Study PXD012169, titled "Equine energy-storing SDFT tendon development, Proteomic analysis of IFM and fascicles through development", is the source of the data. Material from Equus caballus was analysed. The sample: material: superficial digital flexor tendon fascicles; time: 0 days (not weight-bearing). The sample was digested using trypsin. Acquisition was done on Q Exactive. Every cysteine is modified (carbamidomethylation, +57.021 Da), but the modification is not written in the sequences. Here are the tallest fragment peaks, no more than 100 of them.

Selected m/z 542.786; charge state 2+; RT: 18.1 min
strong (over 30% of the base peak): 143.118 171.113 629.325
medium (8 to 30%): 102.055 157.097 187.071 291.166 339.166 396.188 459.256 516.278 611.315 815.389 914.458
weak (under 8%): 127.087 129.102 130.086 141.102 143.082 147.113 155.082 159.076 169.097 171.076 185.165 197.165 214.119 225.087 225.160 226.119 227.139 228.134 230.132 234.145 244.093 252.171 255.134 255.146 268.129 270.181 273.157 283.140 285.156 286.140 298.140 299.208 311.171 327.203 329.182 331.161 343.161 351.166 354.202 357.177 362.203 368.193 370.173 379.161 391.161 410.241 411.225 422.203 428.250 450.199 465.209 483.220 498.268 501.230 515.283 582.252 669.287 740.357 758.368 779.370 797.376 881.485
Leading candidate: GLVGEP(ox)GPAGSK [highly likely]
Elemental formula: C46H77N13O17
Monoisotopic mass: 1083.5560 Da
Share of listed intensity explained: 82%
Bonds covered: 10 of 11
From protein: Collagen type I alpha 2 chain (COL1A2, F6RTI8)
Position in protein: 341-352
Organism: Equus caballus
Explained peaks: 147.113 -> y(1)+; 234.145 -> y(2)+; 291.166 -> y(3)+; 362.203 -> y(4)+; 459.256 -> y(5)+; 516.278 -> y(6)+; 629.325 -> y(7)+; 758.368 -> y(8)+; 815.389 -> y(9)+; 914.458 -> y(10)+; 171.113 -> b(2)+; 270.181 -> b(3)+; 327.203 -> b(4)+; 129.102 -> y(1)-H2O+; 130.086 -> y(1)-NH3+; 273.157 -> y(3)-H2O+; 498.268 -> y(6)-H2O+; 611.315 -> y(7)-H2O+; 740.357 -> y(8)-H2O+; 797.376 -> y(9)-H2O+; 252.171 -> b(3)-H2O+; 143.118 -> a(2)+; 299.208 -> a(4)+; 127.087 -> int(GP-CO); 141.102 -> int(PA-CO); 143.082 -> int(P(ox)G-CO); 155.082 -> int(GP); 157.097 -> int(VG); 159.076 -> int(GE-CO); 169.097 -> int(PA); 171.076 -> int(P(ox)G); 187.071 -> int(GE); 226.119 -> int(GPA); 268.129 -> int(P(ox)GP); 283.140 -> int(GPAG); 286.140 -> int(VGE); 339.166 -> int(P(ox)GPA); 396.188 -> int(P(ox)GPAG); 483.220 -> int(P(ox)GPAGS); 102.055 -> imm(E)